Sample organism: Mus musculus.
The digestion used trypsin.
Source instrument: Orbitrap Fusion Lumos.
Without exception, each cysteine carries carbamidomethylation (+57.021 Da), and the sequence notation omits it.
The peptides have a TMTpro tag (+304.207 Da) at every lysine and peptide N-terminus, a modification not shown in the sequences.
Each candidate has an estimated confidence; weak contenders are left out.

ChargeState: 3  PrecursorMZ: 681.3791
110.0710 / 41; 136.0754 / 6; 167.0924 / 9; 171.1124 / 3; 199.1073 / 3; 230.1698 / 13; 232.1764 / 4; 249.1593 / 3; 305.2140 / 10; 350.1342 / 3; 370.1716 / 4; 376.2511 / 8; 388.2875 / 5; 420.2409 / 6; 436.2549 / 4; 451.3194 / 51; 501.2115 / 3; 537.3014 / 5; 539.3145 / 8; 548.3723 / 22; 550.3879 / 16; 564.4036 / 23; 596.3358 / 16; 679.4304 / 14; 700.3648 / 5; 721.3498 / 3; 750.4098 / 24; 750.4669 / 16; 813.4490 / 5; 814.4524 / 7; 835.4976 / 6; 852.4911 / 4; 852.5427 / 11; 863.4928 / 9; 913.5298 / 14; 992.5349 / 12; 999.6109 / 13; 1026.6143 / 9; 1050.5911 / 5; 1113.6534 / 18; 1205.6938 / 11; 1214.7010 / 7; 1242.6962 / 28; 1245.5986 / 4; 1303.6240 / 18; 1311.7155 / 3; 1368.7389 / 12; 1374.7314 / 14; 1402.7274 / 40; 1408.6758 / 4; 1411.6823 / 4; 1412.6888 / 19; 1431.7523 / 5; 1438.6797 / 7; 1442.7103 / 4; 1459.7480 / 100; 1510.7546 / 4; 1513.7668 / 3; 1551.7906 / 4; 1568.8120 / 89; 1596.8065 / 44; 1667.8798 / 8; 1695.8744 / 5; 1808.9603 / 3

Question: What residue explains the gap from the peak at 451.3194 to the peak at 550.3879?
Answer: gap=99.0685; residue=valine (V); residue mass=99.0684

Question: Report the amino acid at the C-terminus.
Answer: That is lysine (K).

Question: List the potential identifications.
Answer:
1. AYGPGIEPTGNMVK (99%)

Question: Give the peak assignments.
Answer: {"136.0754": "Y immonium", "305.2140": "intact tag", "376.2511": "b1", "451.3194": "y1", "539.3145": "b2", "550.3879": "y2", "596.3358": "b3", "750.4098": "b5", "835.4976": "a6", "852.4911": "y5", "863.4928": "b6", "992.5349": "b7", "1050.5911": "y7"}

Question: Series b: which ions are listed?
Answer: b1, b2, b3, b5, b6 and b7.

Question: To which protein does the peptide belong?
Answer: Filamin-A (Flna, Q8BTM8), residues 286 to 299.

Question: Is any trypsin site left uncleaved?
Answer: No, none.